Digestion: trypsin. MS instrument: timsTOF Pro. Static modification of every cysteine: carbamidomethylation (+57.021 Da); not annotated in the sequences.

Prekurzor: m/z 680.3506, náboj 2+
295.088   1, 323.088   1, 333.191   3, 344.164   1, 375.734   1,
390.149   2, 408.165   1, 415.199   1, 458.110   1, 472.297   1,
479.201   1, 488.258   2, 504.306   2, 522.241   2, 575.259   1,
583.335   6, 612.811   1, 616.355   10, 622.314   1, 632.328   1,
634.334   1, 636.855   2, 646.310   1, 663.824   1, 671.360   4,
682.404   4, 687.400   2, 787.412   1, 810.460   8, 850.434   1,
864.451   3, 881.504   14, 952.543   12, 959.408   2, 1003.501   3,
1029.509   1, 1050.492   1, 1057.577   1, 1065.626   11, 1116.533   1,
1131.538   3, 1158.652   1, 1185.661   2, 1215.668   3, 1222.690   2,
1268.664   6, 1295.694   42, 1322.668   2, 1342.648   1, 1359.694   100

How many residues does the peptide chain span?
12 amino acid residues.

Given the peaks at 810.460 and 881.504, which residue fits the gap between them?
A gap of 71.044 fits alanine (A), residue mass 71.037.

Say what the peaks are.
333.191 (y(3)) | 344.164 (b(3)-CH4SO) | 390.149 (b(3)-H2O) | 408.165 (b(3)) | 479.201 (b(4)) | 583.335 (y(5)) | 682.404 (y(6)) | 810.460 (y(7)) | 850.434 (b(8)-CH4SO) | 881.504 (y(8)) | 952.543 (y(9)) | 1065.626 (y(10)) | 1359.694 (precursor)

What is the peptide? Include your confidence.
1. M[Oxidation]M[Oxidation]LAAQVHIGTR (99%)

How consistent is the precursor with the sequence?
theoretical_mz=680.3472; error=+5.0 ppm.